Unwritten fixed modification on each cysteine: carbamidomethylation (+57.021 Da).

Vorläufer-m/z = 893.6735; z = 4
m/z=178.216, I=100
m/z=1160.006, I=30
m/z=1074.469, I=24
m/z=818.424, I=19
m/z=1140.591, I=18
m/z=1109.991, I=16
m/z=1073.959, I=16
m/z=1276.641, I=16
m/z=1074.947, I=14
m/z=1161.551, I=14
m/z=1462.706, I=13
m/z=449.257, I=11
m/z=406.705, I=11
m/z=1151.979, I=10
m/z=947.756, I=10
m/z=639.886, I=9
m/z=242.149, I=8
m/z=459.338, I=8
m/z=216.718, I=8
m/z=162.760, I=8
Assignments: 406.705 b6++, 818.424 y8, 1073.959 y17++, 1074.469 y17++ M+1, 1140.591 b9, 1160.006 y19++, 1276.641 y11, 1462.706 y12
Potential peptides:
- LTK[GG]EEPLSQITAYCNSCWDTK[GG]GLEDSVAK, probability 35%

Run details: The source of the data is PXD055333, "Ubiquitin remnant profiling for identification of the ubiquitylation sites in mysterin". Organism: Homo sapiens. Sample conditions: strain: HEK293T; material: cells; genotype: mysterin RING finger and RZ finger mutant (H4014N/H4509A) overexpression; extract: K-ε-GG ubiquitin remnant peptide enrichment. The digest was prepared with trypsin. Spectra from Orbitrap Fusion Lumos, fragmentation method HCD.